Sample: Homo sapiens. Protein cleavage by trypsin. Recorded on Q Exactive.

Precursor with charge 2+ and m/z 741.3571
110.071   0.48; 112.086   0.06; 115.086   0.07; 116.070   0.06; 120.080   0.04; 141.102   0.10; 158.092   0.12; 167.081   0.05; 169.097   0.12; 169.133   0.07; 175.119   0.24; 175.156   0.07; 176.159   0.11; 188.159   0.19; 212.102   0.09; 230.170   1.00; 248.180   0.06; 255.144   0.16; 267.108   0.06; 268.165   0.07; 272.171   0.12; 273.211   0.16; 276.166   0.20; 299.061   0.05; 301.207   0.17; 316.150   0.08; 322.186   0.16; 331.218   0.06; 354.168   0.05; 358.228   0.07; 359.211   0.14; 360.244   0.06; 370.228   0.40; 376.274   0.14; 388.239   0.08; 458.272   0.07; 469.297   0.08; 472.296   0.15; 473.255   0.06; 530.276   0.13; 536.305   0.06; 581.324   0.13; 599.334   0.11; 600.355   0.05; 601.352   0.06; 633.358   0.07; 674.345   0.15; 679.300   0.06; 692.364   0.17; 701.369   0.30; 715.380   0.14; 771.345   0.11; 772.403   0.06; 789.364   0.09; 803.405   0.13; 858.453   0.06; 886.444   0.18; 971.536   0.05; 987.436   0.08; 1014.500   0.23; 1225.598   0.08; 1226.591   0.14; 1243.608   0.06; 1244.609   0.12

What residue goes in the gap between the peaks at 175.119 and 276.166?
Measured gap 101.047 versus residue mass 101.048: a match to threonine (T).

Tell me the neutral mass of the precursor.
From (m/z − 1.00728) × 2 we get 1480.700 Da.

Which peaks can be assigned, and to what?
- 230.17: whole tag
- 370.23: b2-H3PO4
- 175.12: y1
- 1014.50: y9
- 276.17: y2
- 301.21: b1
- 692.36: parent-H3PO4++
- 273.21: a1
- 581.32: b4-H3PO4
- 803.41: y7
- 158.09: y1-NH3
- 268.17: internal-PVA
- 679.30: b4
- 112.09: immonium R-NH3

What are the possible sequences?
* (tmt)-AS(ph)PNPVAMETR 0.99

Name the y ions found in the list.
y1, y2, y7 and y9.

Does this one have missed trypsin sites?
Missed sites: 0.

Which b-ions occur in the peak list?
b1 and b4.

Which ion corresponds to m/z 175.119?
The annotation at m/z 175.119 is y1, which stands for the last residue (R), charge 1+.